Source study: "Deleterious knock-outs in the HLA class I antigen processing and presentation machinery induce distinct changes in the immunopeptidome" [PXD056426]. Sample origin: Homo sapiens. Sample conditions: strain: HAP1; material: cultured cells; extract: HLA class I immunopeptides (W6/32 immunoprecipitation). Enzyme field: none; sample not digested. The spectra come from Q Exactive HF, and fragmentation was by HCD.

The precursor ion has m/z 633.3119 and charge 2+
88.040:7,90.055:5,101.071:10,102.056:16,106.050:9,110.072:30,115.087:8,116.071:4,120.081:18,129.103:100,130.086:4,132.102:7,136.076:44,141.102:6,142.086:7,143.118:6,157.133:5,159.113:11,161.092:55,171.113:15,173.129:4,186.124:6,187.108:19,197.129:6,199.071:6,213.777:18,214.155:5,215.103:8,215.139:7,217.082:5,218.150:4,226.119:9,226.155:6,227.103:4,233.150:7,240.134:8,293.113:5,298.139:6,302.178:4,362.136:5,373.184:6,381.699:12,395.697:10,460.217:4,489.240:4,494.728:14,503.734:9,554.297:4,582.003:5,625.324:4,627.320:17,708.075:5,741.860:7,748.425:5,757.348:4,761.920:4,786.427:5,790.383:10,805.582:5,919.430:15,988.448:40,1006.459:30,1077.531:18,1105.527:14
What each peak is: 88.040 a1 | 90.055 y1 | 101.071 imm Q | 102.056 imm E | 136.076 imm Y | 161.092 y2 | 187.108 a2 | 215.103 b2 | 395.697 b6(2+) | 460.217 b7(2+) | 494.728 b8-18(2+) | 503.734 b8(2+) | 627.320 b5 | 790.383 b6 | 919.430 b7 | 988.448 b8-18 | 1006.459 b8 | 1077.531 a9 | 1105.527 b9
Rank 1: DVRQQYESVAA [almost certain, 99%]
Molecular formula: C53H84N16O20; Calculated mass: 1264.6048 Da; Explained intensity: 45%; Cleavages seen: 7 of 10; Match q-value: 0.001; Protein's organism: Homo sapiens; Precursor neutral mass: 1264.609 Da; Order taken from the database: D1-V2, R3-Q5